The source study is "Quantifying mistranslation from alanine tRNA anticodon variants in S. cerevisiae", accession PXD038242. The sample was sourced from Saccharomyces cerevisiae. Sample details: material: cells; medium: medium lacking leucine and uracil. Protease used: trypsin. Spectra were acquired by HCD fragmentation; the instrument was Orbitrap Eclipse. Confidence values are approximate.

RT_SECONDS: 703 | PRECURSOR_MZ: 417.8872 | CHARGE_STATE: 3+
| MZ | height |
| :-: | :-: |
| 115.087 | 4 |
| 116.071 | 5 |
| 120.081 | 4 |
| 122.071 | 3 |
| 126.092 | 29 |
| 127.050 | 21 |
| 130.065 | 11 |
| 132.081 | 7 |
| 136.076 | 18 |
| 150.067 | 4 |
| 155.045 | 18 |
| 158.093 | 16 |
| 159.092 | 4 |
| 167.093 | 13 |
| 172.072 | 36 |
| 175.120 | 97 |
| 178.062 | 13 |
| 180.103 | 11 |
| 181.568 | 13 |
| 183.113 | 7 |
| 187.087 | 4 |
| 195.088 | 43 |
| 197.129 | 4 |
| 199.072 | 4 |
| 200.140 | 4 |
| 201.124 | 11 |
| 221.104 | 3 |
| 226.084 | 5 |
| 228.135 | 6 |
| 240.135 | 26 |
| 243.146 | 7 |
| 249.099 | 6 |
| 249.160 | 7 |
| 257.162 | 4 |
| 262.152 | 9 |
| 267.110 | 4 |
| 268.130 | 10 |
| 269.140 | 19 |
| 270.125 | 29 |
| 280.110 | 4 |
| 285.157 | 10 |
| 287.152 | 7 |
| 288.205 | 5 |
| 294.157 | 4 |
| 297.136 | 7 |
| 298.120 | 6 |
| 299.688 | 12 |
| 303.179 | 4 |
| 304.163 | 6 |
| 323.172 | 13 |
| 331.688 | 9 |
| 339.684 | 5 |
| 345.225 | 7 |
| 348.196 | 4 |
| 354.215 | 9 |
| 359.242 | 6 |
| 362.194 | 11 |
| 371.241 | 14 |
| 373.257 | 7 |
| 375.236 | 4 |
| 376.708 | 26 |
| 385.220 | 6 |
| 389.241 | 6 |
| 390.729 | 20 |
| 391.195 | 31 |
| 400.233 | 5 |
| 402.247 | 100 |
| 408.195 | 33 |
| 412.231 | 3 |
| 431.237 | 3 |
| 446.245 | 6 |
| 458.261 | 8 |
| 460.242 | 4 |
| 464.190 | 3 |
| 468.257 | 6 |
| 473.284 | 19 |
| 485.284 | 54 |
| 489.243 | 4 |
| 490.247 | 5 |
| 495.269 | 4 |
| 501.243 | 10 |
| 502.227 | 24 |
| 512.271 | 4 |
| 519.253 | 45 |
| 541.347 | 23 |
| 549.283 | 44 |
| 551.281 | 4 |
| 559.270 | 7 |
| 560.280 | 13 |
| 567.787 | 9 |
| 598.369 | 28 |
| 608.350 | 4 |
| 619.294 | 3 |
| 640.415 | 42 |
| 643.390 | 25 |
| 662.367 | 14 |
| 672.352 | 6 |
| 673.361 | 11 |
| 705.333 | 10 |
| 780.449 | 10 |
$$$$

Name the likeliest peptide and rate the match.
VENEHK(+42.01)NAIR, 0.99

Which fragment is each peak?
{"Imm-K(ac)-NH3": 126.09, "y(1)-NH3": 158.09, "y(1)": 175.12, "a(2)": 201.12, "y(2)": 288.21, "y(3)": 359.24, "y(6)++": 390.73, "y(7)-H2O++": 446.25, "y(4)": 473.28, "y(8)++": 512.27, "y(9)-H2O++": 567.79, "y(5)": 643.39, "y(6)": 780.45}

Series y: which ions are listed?
y1, y2, y3, y4, y5, y6 and y8.

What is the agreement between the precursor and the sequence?
The calculated m/z equals 417.8862; accordingly, the error equals +2.4 ppm.